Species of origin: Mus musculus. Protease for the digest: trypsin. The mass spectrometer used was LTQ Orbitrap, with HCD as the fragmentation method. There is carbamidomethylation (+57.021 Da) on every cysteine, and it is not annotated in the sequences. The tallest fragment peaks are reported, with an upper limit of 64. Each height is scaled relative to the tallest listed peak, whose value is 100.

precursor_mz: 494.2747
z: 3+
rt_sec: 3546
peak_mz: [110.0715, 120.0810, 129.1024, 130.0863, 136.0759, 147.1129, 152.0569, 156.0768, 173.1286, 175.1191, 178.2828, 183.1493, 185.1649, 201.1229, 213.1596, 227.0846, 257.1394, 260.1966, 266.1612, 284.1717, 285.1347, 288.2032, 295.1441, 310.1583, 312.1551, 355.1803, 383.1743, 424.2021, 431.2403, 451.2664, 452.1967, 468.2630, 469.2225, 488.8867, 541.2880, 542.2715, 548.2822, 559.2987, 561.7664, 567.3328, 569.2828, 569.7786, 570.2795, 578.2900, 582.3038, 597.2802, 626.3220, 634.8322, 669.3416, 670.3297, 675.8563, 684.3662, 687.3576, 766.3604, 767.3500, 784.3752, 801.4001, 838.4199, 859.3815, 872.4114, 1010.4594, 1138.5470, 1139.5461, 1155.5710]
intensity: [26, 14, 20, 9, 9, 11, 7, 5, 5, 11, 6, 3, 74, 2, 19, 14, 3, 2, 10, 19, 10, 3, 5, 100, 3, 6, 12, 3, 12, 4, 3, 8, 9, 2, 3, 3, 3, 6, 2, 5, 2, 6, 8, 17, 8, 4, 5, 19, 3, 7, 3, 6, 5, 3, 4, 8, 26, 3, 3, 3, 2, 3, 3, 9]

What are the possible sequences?
LVIK(bio)NQQFHK
Estimated confidence: strong, 90%

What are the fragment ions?
147.1129 is y1, 284.1717 is y2, 431.2403 is y3, 559.2987 is y4, 687.3576 is y5, 801.4001 is y6, 1155.5710 is y7, 578.2900 is y7++, 634.8322 is y8++, 684.3662 is y9++, 213.1596 is b2, 129.1024 is y1-H2O, 130.0863 is y1-NH3, 266.1612 is y2-H2O, 541.2880 is y4-H2O, 542.2715 is y4-NH3, 670.3297 is y5-NH3, 784.3752 is y6-NH3, 1138.5470 is y7-NH3, 569.7786 is y7-NH3++, 626.3220 is y8-NH3++, 675.8563 is y9-NH3++, 185.1649 is a2, 257.1394 is internal-FH-CO, 285.1347 is internal-FH, 468.2630 is internal-IK(bio), 469.2225 is internal-K(bio)N, 567.3328 is internal-VIK(bio), 582.3038 is internal-IK(bio)N, 597.2802 is internal-K(bio)NQ, 110.0715 is immonium H, 120.0810 is immonium F, 570.2795 is y7-NH3++ iso1, 1139.5461 is y7-NH3 iso1

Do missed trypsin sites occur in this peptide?
None.

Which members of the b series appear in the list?
b2.

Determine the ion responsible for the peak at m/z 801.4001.
At m/z 801.4001: y6, corresponding to the last 6 residues (NQQFHK), charge 1+.

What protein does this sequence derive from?
Non-POU domain-containing octamer-binding protein (Nono, Q99K48), residues 242 to 251.